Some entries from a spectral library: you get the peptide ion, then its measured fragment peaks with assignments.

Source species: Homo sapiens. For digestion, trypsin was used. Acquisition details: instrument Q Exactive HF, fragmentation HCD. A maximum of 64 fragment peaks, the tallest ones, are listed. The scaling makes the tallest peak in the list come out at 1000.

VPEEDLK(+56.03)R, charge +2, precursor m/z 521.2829
74.061 <12>
84.082 <74>
86.097 <146> immonium L/I
93.935 <15>
96.287 <12>
101.572 <13>
108.694 <11>
110.072 <30>
127.087 <20>
129.103 <42>
140.107 <76>
147.114 <11>
157.134 <65>
169.134 <110> a2
175.119 <102> y1
185.129 <41>
185.166 <88>
187.144 <23>
193.098 <26>
197.129 <52> b2
199.109 <122> PE-CO internal
210.124 <123>
213.160 <44>
215.141 <11>
216.585 <17>
216.608 <25>
221.093 <147>
227.103 <168> PE internal
238.119 <191>
303.249 <54>
314.210 <13>
317.195 <23>
326.173 <17> b3
334.677 <11>
351.203 <65>
356.145 <39> PEE internal
359.240 <37> y2
382.713 <12>
399.690 <11>
422.238 <12>
462.745 <67> y7-H2O++
471.177 <29> PEED internal
471.749 <1000> y7++
472.327 <78> y3
494.785 <41>
501.315 <27>
503.790 <86>
512.300 <28>
561.340 <11>
587.352 <103> y4
595.300 <43>
602.365 <67>
672.375 <12>
673.402 <199>
698.387 <21> y5-H2O
708.379 <48>
716.395 <277> y5
786.489 <229>
809.428 <115>
827.433 <43> y6-H2O
842.510 <22>
845.438 <394> y6
857.449 <33>
942.488 <159> y7
Estimated probability: 90%